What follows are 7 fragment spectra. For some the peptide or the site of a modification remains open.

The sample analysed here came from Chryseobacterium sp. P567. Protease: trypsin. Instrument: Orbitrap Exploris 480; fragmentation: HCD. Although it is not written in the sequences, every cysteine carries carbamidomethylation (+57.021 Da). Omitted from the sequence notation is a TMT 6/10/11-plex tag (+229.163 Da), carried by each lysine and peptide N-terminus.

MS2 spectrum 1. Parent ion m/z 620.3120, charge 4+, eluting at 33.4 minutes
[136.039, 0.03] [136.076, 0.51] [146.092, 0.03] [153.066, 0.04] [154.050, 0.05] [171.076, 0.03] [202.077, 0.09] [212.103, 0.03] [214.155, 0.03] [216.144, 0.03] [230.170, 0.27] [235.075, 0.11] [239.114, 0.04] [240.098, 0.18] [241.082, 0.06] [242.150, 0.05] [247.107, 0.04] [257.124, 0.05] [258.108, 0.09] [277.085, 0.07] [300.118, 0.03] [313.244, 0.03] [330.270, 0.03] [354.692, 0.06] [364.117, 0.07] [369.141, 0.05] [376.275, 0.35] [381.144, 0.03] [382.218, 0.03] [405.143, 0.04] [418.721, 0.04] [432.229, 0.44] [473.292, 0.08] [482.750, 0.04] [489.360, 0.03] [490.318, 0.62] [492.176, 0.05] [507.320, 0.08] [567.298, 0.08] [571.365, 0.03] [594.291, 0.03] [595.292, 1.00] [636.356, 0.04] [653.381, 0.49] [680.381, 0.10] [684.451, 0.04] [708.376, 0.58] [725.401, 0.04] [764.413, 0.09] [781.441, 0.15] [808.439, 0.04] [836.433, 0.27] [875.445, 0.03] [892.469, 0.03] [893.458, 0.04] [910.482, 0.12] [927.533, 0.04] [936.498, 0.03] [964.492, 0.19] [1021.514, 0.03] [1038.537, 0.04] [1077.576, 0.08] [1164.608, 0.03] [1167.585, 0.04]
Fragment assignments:
595.292 b3
490.318 y2
708.376 b4
136.076 imm(Y)
653.381 y3
432.229 b2
376.275 y1
230.170 tag ion
836.433 b5
964.492 b6
240.098 internal EQ-H2O
781.441 y4
910.482 y5
235.075 internal SM(ox)
680.381 a4
764.413 y4-NH3
258.108 internal EQ
1077.576 b7
473.292 y2-NH3
567.298 a3
364.117 internal SM(ox)E
277.085 internal M(ox)E
257.124 internal QQ
242.150 internal LQ
492.176 internal SM(ox)EQ
405.143 internal M(ox)EQ
893.458 y5-NH3
636.356 y3-NH3
1038.537 y6
808.439 a5
1167.585 y7
214.155 internal LQ-CO
1021.514 y6-NH3
936.498 a6
892.469 y5-H2O
1164.608 b8
Proposed peptide: SDYLQQLSM(ox)EQEQYNK
Assignment confidence: very high
Chemical formula: C101[13C]8H170N24[15N]2O37S
Share of listed intensity explained: 85%

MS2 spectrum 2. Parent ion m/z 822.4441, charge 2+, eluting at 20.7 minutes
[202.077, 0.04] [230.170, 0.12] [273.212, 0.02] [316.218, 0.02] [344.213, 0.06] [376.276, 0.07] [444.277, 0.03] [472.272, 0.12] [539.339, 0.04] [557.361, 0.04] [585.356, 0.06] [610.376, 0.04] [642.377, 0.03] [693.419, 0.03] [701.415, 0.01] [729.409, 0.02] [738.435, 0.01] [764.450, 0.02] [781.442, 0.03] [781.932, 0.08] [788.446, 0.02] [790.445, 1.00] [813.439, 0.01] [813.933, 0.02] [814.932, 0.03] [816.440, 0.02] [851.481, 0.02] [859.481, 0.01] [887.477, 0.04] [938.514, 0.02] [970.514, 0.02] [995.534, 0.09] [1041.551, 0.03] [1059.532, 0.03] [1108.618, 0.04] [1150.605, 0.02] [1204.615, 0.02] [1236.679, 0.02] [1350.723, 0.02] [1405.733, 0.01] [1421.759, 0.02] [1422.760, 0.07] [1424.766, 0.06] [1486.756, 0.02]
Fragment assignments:
790.445 p-CH4SO^2+
472.272 b2
230.170 tag ion
995.534 y8-CH4SO
376.276 y1
585.356 b3
344.213 b1
557.361 a3
610.376 y3
539.339 y2
887.477 b7
1108.618 y9-CH4SO
444.277 a2
1041.551 b9-CH4SO
642.377 b4
1059.532 y8
764.450 y5-CH4SO
729.409 b5
851.481 y6-CH4SO
816.440 b6
1236.679 y10-CH4SO
970.514 b8-CH4SO
1204.615 b10-CH4SO
938.514 y7-CH4SO
316.218 a1
813.933 p-NH3^2+
788.446 a6
859.481 a7
813.439 p-H2O^2+
701.415 a5
Proposed peptide: NQIGSSAM(ox)AYK
Assignment confidence: very high
Chemical formula: C65[13C]8H120N16[15N]2O22S
Share of listed intensity explained: 82%

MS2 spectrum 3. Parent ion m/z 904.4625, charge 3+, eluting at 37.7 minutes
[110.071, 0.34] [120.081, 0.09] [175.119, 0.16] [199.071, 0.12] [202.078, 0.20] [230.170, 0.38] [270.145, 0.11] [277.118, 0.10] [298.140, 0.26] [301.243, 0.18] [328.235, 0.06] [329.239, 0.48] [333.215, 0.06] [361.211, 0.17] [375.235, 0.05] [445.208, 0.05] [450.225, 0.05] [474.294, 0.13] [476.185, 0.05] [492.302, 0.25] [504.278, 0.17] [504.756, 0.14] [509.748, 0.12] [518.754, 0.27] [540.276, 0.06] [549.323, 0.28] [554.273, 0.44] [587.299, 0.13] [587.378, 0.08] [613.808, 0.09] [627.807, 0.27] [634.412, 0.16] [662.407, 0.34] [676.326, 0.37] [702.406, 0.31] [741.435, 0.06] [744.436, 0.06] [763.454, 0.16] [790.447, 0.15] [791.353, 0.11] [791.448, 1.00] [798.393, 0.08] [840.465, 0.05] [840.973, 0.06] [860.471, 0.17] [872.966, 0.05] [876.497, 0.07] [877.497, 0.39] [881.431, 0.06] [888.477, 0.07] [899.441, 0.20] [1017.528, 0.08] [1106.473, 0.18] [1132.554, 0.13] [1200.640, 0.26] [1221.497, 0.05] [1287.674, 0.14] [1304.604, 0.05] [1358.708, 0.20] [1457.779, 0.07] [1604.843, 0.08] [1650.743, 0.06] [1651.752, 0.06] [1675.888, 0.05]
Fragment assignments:
554.273 b9^2+
230.170 tag ion
110.071 imm(H)
627.807 b10^2+
518.754 b8^2+
1200.640 y12
899.441 b7
1358.708 y14
175.119 y1
1287.674 y13
587.299 b4
509.748 b8-H2O^2+
120.081 imm(F)
1604.843 y16
798.393 b6
1457.779 y15
744.436 y8
881.431 b7-H2O
1675.888 y17
Proposed peptide: ADGNPNTHAFVASPEMVAAVAISGR
Assignment confidence: high
Chemical formula: C114[13C]4H188N33[15N]O37S
Share of listed intensity explained: 32%

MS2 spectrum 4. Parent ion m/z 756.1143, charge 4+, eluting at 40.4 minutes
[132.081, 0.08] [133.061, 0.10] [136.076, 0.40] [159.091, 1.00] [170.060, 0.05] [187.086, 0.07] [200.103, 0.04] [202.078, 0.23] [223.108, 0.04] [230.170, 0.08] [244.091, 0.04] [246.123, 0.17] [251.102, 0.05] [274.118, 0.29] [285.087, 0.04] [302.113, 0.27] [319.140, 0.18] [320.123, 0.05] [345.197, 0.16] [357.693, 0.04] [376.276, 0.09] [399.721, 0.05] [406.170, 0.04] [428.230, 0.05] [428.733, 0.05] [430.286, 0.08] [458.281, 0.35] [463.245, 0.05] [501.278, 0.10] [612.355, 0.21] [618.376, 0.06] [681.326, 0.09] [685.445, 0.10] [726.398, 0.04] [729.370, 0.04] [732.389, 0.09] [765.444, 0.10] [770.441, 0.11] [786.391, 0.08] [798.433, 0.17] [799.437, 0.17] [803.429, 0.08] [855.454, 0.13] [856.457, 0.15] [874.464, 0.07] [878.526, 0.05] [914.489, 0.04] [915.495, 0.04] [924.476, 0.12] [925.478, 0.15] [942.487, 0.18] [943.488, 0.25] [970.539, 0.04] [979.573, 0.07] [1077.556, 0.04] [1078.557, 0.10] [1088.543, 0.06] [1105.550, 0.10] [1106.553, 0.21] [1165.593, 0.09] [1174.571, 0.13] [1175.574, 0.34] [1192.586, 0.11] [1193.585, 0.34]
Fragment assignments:
856.457 b7-H2O
501.278 y4
732.389 b5
803.429 b6
230.170 tag ion
786.391 y7
874.464 b7
729.370 y6
Proposed peptide: NMVTGAAQM(ox)DGAILVCAATDGPMPQTR
Assignment confidence: low

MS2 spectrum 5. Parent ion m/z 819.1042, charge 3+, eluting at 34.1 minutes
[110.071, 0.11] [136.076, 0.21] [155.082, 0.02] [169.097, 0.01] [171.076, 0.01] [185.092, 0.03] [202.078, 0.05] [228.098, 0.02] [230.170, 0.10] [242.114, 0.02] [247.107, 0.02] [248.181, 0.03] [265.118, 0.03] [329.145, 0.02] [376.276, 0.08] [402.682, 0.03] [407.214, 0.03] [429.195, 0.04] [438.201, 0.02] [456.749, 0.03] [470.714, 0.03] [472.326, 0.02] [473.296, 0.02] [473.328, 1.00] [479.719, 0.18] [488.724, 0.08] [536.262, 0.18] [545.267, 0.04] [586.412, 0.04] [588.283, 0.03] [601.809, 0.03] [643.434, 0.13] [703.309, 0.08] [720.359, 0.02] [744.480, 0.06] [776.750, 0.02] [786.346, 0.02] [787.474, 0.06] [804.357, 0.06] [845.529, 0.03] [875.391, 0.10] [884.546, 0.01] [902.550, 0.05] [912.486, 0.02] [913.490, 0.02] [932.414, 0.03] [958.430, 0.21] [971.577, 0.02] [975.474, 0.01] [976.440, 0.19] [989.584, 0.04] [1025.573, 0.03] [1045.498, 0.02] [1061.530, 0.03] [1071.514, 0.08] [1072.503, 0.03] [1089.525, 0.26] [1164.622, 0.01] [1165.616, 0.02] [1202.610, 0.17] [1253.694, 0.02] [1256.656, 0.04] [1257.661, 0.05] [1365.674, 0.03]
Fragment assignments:
473.328 y2
1089.525 b8
136.076 imm(Y)
958.430 b7-H2O
976.440 b7
1202.610 b9
643.434 y4
230.170 tag ion
875.391 b6
703.309 b4
376.276 y1
1071.514 b8-H2O
744.480 y5
804.357 b5
902.550 y7
586.412 y3
989.584 y8
845.529 y6
588.283 b3
1365.674 b10
1072.503 b8-NH3
1061.530 a8
265.118 internal YT
247.107 internal YT-H2O
786.346 b5-H2O
1253.694 y10
971.577 y8-H2O
884.546 y7-H2O
Proposed peptide: ENDDTATLIYTSGTTGIPK
Assignment confidence: very high
Chemical formula: C101[13C]8H177N23[15N]2O38
Share of listed intensity explained: 69%

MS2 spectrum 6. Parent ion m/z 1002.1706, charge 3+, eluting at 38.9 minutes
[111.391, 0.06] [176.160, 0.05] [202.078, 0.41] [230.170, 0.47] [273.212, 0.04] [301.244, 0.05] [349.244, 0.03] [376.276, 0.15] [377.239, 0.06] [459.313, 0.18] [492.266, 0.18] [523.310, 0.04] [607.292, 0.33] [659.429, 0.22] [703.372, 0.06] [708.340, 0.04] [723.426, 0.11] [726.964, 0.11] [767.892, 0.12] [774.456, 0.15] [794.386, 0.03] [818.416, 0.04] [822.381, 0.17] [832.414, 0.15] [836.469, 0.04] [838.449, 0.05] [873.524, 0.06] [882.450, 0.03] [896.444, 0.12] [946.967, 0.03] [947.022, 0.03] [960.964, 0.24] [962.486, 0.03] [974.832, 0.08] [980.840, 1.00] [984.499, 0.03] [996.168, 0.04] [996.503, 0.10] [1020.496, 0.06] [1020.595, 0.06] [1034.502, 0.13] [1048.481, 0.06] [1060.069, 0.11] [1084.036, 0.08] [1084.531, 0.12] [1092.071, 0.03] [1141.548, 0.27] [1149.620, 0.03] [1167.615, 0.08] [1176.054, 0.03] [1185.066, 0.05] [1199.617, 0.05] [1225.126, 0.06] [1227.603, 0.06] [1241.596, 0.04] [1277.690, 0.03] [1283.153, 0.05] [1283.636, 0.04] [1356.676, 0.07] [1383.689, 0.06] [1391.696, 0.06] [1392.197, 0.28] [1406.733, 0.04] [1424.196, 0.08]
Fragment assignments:
980.840 p-CH4SO^3+
230.170 tag ion
607.292 b3
1141.548 b15^2+
960.964 b12^2+
659.429 y4-CH4SO
459.313 y2-CH4SO
492.266 b2
822.381 b5
376.276 y1
832.414 b10^2+
774.456 y5-CH4SO
1034.502 b13^2+
896.444 b11^2+
1084.531 b14^2+ M+1
767.892 b9^2+
1060.069 y14-CH4SO^2+
723.426 y4
996.503 p-NH3^3+
1084.036 b14^2+
1167.615 y16-CH4SO^2+
1020.595 y7-CH4SO
873.524 y6-CH4SO
703.372 b8^2+
377.239 b1
1048.481 b7
1185.066 b16^2+
1199.617 y16^2+
838.449 y5
523.310 y2
1406.733 y10-CH4SO
708.340 b4
996.168 p-H2O^3+
1241.596 b17^2+
349.244 a1
794.386 a5
1277.690 y9-CH4SO
1176.054 b16-H2O^2+
1092.071 y14^2+
Proposed peptide: FDDTNPEKEEQEFVDSIM(ox)K
Assignment confidence: very high
Chemical formula: C123[13C]12H209N26[15N]3O45S
Share of listed intensity explained: 73%

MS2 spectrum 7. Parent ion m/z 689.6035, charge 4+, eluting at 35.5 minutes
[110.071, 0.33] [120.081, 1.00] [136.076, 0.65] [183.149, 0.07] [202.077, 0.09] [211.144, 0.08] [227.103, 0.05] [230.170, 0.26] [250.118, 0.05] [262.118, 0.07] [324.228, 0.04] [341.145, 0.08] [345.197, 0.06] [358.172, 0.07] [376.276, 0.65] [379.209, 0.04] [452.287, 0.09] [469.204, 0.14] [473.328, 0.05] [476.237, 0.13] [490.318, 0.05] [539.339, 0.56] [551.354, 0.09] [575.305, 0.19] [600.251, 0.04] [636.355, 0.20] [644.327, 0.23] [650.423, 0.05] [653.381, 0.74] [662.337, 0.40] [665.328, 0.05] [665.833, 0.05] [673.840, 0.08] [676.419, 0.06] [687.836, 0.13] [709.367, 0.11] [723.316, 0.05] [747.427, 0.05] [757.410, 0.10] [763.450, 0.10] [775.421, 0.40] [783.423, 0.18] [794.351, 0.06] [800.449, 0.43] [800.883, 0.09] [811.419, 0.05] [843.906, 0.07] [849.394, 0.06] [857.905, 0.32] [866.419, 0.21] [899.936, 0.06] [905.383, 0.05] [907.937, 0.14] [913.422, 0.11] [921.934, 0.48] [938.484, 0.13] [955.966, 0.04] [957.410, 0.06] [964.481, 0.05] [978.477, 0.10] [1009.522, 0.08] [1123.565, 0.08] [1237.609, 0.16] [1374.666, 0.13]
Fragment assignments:
120.081 imm(F)
653.381 y3
136.076 imm(Y)
376.276 y1
539.339 y2
921.934 b14^2+
800.449 y4
662.337 b4
775.421 b5
110.071 imm(H)
857.905 b13^2+
230.170 tag ion
644.327 b4-H2O
636.355 y3-NH3
575.305 b3
783.423 y4-NH3
1237.609 b9
469.204 internal PENQ
1374.666 b10
938.484 b6
476.237 b2
687.836 b10^2+
913.422 b14-NH3^2+
757.410 b5-H2O
978.477 b15^2+
800.883 b12^2+
1009.522 b7
341.145 internal PEN
1123.565 b8
262.118 internal FN
345.197 b1
849.394 b13-NH3^2+
747.427 a5
227.103 internal PE
Proposed peptide: DMVSIYANNHPENQLFNYK
Assignment confidence: very high
Chemical formula: C118[13C]8H189N29[15N]2O36S
Share of listed intensity explained: 81%